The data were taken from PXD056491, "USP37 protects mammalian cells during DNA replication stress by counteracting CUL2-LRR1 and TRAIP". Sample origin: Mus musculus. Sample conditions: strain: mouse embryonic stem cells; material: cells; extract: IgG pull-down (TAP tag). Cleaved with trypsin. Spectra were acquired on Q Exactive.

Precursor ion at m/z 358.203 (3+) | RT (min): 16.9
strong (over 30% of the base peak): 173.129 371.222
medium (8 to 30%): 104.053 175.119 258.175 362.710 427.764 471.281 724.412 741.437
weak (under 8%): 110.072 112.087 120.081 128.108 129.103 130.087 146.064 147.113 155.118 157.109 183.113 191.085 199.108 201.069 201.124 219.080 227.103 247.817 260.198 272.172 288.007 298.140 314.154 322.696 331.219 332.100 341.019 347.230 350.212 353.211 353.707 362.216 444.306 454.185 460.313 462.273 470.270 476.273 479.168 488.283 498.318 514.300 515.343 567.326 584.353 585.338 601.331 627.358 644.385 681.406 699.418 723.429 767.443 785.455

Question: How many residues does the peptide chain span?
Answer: 9 residues in total.

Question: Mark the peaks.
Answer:
- 175.119: y1
- 331.219: y2
- 444.306: y3
- 515.343: y4
- 258.175: y4 2+
- 644.385: y5
- 322.696: y5 2+
- 741.437: y6
- 371.222: y6 2+
- 247.817: y6 3+
- 427.764: y7 2+
- 471.281: y8 2+
- 219.080: b2
- 157.109: y1-H2O
- 498.318: y4-NH3
- 627.358: y5-NH3
- 723.429: y6-H2O
- 724.412: y6-NH3
- 362.216: y6-H2O 2+
- 362.710: y6-NH3 2+
- 462.273: y8-H2O 2+
- 201.069: b2-H2O
- 314.154: b3-H2O
- 191.085: a2
- 173.129: SI-CO internal
- 183.113: SI-H2O internal
- 199.108: PE-CO internal
- 201.124: SI internal
- 227.103: PE internal
- 298.140: PEA internal
- 470.270: EALR internal
- 567.326: PEALR internal
- 104.053: imm. M
- 112.087: imm. R-NH3

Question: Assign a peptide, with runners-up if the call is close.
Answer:
1) MSIPEALRR | near certain, 99%